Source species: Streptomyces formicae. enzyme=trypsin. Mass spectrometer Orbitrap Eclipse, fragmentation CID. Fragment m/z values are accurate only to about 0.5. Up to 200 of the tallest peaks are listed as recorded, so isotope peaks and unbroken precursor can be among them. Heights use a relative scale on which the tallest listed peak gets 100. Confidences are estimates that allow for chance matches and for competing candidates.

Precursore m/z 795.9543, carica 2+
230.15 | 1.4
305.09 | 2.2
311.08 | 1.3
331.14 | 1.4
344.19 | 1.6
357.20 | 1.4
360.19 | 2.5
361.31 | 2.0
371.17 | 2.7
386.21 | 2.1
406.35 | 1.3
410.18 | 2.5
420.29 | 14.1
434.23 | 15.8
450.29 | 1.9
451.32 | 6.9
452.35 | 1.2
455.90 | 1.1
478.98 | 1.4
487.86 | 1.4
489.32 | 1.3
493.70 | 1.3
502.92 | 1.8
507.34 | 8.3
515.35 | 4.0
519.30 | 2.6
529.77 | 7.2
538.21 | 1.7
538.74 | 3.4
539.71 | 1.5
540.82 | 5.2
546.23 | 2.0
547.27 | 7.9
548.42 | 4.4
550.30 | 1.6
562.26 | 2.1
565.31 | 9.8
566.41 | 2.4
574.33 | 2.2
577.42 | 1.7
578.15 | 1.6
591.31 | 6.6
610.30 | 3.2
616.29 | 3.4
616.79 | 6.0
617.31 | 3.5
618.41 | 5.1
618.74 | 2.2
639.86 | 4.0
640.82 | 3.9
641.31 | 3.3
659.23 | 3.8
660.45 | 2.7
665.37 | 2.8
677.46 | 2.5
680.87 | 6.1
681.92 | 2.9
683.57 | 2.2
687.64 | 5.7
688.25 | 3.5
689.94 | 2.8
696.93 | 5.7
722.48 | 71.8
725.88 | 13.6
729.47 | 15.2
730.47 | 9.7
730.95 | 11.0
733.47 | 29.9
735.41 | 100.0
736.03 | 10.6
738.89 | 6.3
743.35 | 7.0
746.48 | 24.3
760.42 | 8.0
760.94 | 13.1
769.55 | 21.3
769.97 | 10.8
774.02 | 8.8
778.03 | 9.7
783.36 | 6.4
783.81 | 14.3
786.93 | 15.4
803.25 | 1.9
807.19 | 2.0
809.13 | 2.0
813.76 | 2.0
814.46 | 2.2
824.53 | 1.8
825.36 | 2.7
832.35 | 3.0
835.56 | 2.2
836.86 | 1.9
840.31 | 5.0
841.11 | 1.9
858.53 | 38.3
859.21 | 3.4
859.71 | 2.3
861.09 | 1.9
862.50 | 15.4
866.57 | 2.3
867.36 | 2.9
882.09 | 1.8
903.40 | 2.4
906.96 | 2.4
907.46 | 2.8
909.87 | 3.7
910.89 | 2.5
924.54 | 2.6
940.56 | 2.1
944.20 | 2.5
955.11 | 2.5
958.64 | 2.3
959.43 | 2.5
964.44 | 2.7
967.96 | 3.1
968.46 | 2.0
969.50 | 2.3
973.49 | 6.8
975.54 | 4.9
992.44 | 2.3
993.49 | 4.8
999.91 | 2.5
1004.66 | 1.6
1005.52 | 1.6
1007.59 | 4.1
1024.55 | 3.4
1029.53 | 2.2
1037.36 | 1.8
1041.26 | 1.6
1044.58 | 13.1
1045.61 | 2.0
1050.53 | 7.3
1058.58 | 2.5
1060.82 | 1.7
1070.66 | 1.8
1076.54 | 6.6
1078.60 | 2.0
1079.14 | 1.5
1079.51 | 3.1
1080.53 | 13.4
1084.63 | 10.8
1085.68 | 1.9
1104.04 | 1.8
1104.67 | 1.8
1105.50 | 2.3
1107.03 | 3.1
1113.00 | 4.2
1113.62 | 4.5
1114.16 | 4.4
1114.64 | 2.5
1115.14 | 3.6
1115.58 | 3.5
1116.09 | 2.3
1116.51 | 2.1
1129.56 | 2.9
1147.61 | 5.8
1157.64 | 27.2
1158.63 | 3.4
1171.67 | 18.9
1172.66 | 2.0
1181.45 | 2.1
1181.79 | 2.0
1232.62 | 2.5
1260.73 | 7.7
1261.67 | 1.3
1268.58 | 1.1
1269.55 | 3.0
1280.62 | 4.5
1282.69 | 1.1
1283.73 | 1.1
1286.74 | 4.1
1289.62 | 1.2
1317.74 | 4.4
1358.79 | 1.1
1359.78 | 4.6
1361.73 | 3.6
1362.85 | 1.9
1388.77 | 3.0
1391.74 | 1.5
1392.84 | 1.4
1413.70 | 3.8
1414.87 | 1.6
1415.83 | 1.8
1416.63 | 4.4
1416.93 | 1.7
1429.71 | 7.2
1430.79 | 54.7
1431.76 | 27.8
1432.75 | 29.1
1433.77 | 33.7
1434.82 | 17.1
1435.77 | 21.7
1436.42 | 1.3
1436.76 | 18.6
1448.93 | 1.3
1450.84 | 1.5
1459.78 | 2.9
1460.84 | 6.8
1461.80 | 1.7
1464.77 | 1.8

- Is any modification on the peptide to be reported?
  Yes, report a TMTpro tag on the N-terminus.

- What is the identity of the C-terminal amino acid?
  Arginine [R].

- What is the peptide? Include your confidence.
  (tmtpro)-ELADELTALGVR
P(correct): 0.99

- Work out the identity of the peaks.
  858.53,y8
733.47,b4
1157.64,y11
434.23,b1
786.93,precursor-H2O²⁺
862.50,b5
729.47,y7
1044.58,y10
547.27,b2
1260.73,b9
973.49,y9
1076.54,b7
1147.61,b8
618.41,b3
975.54,b6
1317.74,b10
515.35,y5
616.29,y6
1158.63,y11 13C
1129.56,b8-H2O
519.30,a2
1058.58,b7-H2O
1045.61,y10 13C
1261.67,b9 13C

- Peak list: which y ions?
  y5, y6, y7, y8, y9, y10 and y11.

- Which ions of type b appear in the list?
  b1, b2, b3, b4, b5, b6, b7, b8, b9 and b10.